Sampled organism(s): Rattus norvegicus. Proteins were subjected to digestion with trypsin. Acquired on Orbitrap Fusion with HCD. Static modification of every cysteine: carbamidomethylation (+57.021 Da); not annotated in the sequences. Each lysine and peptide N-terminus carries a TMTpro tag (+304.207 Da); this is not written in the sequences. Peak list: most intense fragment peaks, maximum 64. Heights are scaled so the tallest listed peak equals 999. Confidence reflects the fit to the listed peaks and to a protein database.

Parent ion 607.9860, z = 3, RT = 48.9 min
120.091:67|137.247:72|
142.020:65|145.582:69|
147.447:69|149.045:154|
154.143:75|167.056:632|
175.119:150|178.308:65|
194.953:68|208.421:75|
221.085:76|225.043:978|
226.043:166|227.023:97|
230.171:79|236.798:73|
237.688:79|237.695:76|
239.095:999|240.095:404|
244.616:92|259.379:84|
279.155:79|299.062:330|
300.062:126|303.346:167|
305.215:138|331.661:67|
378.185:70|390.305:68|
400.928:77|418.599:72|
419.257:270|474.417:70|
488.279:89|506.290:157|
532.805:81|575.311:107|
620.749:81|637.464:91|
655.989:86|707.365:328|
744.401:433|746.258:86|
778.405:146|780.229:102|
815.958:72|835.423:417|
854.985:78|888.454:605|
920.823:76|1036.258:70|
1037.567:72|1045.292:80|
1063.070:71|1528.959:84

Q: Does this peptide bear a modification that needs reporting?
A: No.

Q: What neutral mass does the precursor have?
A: Computed: 1820.936 Da. Method: (m/z − 1.00728) × 3.

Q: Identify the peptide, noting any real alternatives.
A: NSSNAGVGSPSNTIGR (confidence 99%)

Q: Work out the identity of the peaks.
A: y(1) = 175.119, y(7) = 744.401, y(9) = 888.454, b(1) = 419.257, b(2) = 506.290, b(4) = 707.365, b(5) = 778.405, b(6) = 835.423, b(2)-H2O = 488.279, b(3)-H2O = 575.311, intact tag = 305.215

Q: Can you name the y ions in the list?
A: y1, y7 and y9.

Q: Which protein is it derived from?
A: Cytoplasmic linker associated protein 1 (Clasp1, F1LNQ9), residues 1123 to 1138.

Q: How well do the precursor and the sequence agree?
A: m/z calculated: 607.9840. Resulting error: +3.3 ppm.